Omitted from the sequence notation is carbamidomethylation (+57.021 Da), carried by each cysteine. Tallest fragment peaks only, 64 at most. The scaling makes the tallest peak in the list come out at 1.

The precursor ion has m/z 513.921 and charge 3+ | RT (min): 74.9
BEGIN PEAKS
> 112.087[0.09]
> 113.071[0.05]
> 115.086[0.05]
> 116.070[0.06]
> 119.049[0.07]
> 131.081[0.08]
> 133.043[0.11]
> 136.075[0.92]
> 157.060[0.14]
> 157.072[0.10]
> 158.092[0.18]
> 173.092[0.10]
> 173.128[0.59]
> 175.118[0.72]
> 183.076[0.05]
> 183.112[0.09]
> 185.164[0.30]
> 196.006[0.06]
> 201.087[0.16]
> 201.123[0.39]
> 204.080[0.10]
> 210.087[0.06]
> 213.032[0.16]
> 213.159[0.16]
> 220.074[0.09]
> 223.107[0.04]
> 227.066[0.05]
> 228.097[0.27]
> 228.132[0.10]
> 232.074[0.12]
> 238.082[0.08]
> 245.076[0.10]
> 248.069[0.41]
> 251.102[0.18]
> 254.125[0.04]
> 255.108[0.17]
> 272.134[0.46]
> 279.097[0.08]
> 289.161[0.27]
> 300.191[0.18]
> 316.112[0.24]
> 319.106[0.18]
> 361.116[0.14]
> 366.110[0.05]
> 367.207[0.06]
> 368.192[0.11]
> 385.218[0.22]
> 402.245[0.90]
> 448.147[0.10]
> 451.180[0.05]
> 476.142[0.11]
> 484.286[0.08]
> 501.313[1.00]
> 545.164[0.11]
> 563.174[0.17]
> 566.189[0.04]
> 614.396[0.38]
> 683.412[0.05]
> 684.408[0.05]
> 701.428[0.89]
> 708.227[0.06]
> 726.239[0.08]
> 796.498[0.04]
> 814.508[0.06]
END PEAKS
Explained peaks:
501.313 → y4
136.075 → immonium Y
402.245 → y3
701.428 → y6
175.118 → y1
173.128 → int. LS-28
272.134 → y2-17
248.069 → b2
201.123 → int. LS
614.396 → y5
185.164 → int. LV-28
289.161 → y2
316.112 → int. AED
385.218 → y3-17
158.092 → y1-17
319.106 → b3
251.102 → int. DY-28
300.191 → int. SLV
563.174 → b5
213.159 → int. LV
201.087 → int. AE
361.116 → int. CAE
232.074 → int. CA
133.043 → immonium C(cam)
545.164 → b5-18
476.142 → int. CAED
228.132 → int. LN
448.147 → b4
245.076 → int. ED
204.080 → int. CA-28
173.092 → int. AE-28
183.112 → int. LS-18
112.087 → immonium R-17
220.074 → a2
279.097 → int. DY
726.239 → b6
484.286 → y4-17
814.508 → y7
708.227 → b6-18
684.408 → y6-17
227.066 → int. ED-18
683.412 → y6-18
183.076 → int. AE-18
796.498 → y7-18
Sequences that fit:
- SCAEDYLSLVLNR (prob. 99%)
Mods: only the fixed ones
Molecular formula: C65H106N18O23S
Calculated monoisotopic mass: 1538.7399 Da
Intensity explained: 86%
Backbone bonds with an ion: 11 of 12
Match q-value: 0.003
Specificity: one end was not made by the enzyme

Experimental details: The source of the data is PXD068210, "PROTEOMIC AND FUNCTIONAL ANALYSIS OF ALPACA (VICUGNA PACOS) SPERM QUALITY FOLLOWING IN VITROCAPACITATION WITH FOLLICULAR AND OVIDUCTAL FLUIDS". In terms of species, the sample is from Vicugna pacos. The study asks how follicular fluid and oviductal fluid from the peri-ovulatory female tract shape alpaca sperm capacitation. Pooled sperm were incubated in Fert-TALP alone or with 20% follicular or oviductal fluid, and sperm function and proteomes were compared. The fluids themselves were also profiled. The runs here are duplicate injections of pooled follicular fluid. Experimental condition: material: follicular fluid; time: preovulatory (7-9 mm follicles). The digesting enzyme was trypsin. The spectra come from Q Exactive, and fragmentation was by HCD.